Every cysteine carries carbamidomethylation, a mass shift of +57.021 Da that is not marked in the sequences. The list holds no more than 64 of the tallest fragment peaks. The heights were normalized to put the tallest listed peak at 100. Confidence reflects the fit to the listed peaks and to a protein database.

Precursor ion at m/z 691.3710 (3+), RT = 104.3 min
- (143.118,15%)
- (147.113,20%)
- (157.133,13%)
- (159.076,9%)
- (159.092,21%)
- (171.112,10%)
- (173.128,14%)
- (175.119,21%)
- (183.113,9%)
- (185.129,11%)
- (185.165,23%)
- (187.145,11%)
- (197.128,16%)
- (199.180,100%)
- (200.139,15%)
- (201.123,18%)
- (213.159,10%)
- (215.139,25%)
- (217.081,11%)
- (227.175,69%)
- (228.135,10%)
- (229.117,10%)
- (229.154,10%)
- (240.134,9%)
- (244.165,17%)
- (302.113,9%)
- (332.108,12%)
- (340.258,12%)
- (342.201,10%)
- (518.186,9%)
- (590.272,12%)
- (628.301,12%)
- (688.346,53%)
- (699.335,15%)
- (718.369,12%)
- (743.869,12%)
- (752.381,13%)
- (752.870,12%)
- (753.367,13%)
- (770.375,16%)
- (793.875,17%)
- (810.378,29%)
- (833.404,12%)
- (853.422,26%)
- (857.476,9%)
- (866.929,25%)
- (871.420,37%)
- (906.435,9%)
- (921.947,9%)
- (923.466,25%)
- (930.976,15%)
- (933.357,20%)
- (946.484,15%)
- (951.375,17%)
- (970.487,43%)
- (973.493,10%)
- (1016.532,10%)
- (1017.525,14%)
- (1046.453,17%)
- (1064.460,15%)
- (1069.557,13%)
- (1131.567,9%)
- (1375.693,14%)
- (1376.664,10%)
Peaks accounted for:
mz,ion
147.113,y1 +K
590.272,y5
718.369,y6 +K
833.404,y7 +D
946.484,y8 +L
1017.525,y9 +A
1131.567,y10 +N
1375.693,y12 +PF
688.346,y12++
752.870,y13++ +E
810.378,y14++ +D
866.929,y15++ +L
923.466,y16++ +L
227.175,b2 +LL
340.258,b3 +L
743.869,y13-H2O++
199.180,a2
342.201,int(LLD)
753.367,y13++ 13C
Interpretation: LLLLDEPFNALDKEGQEK [0.99]
Modifications: none; Elemental formula: C93H150N22O31; Calculated monoisotopic mass: 2071.0837 Da; Precursor error: +3.6 ppm; Explained intensity: 41%; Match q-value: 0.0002; Neutral mass: 2071.091 Da; Stretches of unproven order: P7-F8, E14-E17

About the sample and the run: For digestion, trypsin was used.